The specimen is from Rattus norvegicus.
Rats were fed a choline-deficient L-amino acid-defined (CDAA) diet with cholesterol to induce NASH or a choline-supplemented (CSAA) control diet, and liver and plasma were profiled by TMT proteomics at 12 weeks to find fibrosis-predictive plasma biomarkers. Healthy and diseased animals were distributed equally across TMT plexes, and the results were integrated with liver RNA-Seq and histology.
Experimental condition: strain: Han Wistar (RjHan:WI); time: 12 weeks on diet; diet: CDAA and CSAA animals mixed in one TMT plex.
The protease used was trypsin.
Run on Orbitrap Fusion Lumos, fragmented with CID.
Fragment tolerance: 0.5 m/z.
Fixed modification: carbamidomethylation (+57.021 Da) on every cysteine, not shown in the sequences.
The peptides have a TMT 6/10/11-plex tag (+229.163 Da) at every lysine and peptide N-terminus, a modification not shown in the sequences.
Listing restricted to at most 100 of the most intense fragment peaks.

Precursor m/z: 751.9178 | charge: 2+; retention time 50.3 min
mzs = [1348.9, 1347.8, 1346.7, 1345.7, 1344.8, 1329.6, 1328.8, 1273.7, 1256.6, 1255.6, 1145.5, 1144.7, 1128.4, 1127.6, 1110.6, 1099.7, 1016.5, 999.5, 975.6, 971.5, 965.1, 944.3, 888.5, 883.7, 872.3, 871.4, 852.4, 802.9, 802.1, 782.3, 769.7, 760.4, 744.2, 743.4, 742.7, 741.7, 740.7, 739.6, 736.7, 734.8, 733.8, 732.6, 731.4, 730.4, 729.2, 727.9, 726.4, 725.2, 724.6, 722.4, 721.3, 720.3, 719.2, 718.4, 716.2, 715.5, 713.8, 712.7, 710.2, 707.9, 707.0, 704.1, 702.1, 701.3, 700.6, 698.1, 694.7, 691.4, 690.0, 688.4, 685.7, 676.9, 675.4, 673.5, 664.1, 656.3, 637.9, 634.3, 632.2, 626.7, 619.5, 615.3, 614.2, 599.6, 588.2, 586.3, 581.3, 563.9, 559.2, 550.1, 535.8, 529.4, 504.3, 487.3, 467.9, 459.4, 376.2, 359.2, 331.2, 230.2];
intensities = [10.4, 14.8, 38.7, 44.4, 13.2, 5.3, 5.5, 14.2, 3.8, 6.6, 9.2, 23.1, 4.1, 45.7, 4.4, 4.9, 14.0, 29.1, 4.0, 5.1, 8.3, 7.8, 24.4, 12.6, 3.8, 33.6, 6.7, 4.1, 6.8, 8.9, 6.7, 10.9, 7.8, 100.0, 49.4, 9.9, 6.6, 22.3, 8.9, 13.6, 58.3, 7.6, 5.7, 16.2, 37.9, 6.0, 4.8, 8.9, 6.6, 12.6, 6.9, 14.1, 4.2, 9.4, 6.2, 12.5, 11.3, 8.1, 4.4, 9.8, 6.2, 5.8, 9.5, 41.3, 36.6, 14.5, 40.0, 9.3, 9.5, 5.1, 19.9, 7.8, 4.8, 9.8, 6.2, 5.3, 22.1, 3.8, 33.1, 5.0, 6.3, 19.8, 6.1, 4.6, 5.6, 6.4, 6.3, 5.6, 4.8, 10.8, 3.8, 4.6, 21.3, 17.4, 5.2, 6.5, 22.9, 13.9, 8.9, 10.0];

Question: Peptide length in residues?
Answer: The peptide is 8 residues long.

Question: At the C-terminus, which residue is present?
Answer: K, that is, lysine.

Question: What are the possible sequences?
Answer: EQQQQQQK
ID confidence: secure

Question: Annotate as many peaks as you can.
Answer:
y1 376.2
y2 504.3
y3 632.2
y4 760.4
y5 888.5
y6 1016.5
y7 1144.7
b1 359.2
b2 487.3
b3 615.3
b5 871.4
b6 999.5
b7 1127.6
b7-NH3 1110.6
a1 331.2
a2 459.4
a6 971.5
p-H2O²⁺ 742.7
b5 M+1 872.3
y7 M+1 1145.5

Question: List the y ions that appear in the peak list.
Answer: y1, y2, y3, y4, y5, y6 and y7.

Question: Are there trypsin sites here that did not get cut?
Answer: The peptide contains none.

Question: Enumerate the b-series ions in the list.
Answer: b1, b2, b3, b5, b6 and b7.